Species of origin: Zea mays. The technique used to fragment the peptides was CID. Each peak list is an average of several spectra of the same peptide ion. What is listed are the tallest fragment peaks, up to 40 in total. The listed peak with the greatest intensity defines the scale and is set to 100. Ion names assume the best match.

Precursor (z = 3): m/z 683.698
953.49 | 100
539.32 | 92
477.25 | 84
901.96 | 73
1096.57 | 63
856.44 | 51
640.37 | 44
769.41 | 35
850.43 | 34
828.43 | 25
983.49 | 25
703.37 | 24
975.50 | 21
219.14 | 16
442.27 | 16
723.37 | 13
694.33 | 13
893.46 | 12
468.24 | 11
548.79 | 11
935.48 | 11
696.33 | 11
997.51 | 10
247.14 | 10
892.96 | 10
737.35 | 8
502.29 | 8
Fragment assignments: 442.27 (y(4)) | 539.32 (y(5) +P) | 640.37 (y(6) +T) | 769.41 (y(7) +E) | 856.44 (y(8) +S) | 953.49 (y(9) +P) | 477.25 (y(9)²⁺) | 828.43 (y(15)²⁺) | 901.96 (y(16)²⁺ +F) | 975.50 (y(17)²⁺ +F) | 247.14 (b(2) +VF) | 723.37 (b(6)) | 983.49 (b(8) +PY) | 1096.57 (b(9) +L) | 548.79 (b(9)²⁺) | 935.48 (y(9)-H2O) | 468.24 (y(9)-H2O²⁺) | 892.96 (y(16)-H2O²⁺) | 893.46 (y(16)-NH3²⁺) | 219.14 (a(2)) | 502.29 (KPYL internal)
Suggested sequence: VFFSNKPYLPSETPPGLR
Conf.: 0.99
Share of listed intensity explained: 88%